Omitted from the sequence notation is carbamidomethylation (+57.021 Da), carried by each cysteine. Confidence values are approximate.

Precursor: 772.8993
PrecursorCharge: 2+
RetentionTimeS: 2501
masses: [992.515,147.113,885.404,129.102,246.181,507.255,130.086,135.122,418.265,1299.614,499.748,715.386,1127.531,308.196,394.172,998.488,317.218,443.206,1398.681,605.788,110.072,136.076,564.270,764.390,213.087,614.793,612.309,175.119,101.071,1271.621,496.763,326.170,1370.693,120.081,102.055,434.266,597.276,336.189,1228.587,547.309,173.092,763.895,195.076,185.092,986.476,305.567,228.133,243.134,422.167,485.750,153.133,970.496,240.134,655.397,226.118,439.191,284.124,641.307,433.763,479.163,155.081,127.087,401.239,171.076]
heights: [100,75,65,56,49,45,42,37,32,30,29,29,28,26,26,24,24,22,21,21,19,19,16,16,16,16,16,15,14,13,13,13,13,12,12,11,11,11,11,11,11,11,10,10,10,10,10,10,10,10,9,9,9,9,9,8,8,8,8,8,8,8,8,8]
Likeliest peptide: DAERDALNIETAVK, secure, 99%
PTMs: none; Molecular formula: C64H109N19O25; Precursor mass error: -0.1 ppm; Bonds covered: 7 of 13; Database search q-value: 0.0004; Protein match: Annexin A2 (Anxa2, P07356); Protein's organism: Mus musculus; Specificity: one end was not made by the enzyme
Marked peaks: imm. E 102.06; y1-18 129.10; y1-17 130.09; y1 147.11; int TA-18 155.08; int TA 173.09; int LN 228.13; int IE 243.13; y2 246.18; y3 317.22; y4-17 401.24; y4 418.27; b8^2 443.21; b9^2 499.75; y5 547.31; b10^2 564.27; b11-18^2 605.79; b11^2 614.79; b12-18^2 641.31; y13^2 715.39; precursor-18^2 763.90; precursor-17^2 764.39; b8 885.40; a9 970.50; b9 998.49; b10 1127.53; b11 1228.59; a12 1271.62; b12 1299.61; a13 1370.69; b13 1398.68

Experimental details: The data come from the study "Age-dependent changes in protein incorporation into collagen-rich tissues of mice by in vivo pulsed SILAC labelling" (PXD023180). The origin of the sample is Mus musculus. Conditions of this sample: treatment: pulsed SILAC heavy lysine diet. The protease used was trypsin. Fragmentation: HCD.